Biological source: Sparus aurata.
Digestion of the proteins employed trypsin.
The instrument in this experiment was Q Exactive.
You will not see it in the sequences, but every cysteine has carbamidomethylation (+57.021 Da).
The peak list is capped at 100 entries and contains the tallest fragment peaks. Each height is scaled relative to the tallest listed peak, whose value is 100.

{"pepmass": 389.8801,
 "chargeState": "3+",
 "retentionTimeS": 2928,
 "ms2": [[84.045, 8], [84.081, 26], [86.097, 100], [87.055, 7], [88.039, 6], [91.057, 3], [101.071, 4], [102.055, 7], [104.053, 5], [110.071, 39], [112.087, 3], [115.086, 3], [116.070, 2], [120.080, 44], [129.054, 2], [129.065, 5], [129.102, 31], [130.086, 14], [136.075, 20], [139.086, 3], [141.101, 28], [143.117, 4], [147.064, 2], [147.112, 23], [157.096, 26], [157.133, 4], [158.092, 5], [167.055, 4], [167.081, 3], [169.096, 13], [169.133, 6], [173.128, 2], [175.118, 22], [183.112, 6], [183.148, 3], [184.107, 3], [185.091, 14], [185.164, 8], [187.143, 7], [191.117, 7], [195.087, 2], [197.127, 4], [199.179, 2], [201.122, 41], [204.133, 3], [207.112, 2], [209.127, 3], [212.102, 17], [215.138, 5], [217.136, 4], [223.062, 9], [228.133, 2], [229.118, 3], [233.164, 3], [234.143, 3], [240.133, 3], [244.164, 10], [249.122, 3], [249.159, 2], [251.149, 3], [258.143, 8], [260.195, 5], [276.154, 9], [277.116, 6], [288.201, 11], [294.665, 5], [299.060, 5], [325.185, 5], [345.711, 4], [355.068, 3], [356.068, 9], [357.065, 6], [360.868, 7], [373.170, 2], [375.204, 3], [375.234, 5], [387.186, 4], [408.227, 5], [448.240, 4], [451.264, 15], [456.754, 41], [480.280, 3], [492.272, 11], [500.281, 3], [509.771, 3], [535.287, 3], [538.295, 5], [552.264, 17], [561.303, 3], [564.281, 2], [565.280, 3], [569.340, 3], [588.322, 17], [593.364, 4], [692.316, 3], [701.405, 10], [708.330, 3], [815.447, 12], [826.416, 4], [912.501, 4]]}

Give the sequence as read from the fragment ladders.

The precursor ion at m/z 389.8801 carries charge 3+, so its neutral mass is 1166.618 Da.

Beginning at water plus a proton (19.018), read the y ions from the C-terminus:
y1 175.118: +156.100 = R
y2 288.201: +113.083 = L/I
y3 451.264: +163.063 = Y
y4 588.322: +137.058 = H
y5 701.405: +113.083 = L/I
y6 815.447: +114.042 = N
y7 912.501: +97.054 = P
Remainder from the last y ion to MH+: 255.12 = a stretch that the mass alone does not identify

Sequence with mass gaps: <255.12>PNLHYLR. L is written for L/I.

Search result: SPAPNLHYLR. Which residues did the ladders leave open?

The gap of 255.12 is SPA, calculated 255.122.
The peptide's calculated mass is 1166.620 Da.

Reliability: secure
Marked peaks: 175.12 (y1), 288.20 (y2), 451.26 (y3), 588.32 (y4), 294.67 (y4++), 701.41 (y5), 815.45 (y6), 408.23 (y6++), 912.50 (y7), 456.75 (y7++), 492.27 (y8++), 360.87 (y9+++), 185.09 (b2), 158.09 (y1-NH3), 448.24 (y7-NH3++), 167.08 (b2-H2O), 157.10 (a2), 228.13 (a3), 325.19 (int(PNL)), 86.10 (Imm-L/I), 87.06 (Imm-N), 110.07 (Imm-H), 112.09 (Imm-R-NH3), 136.08 (Imm-Y)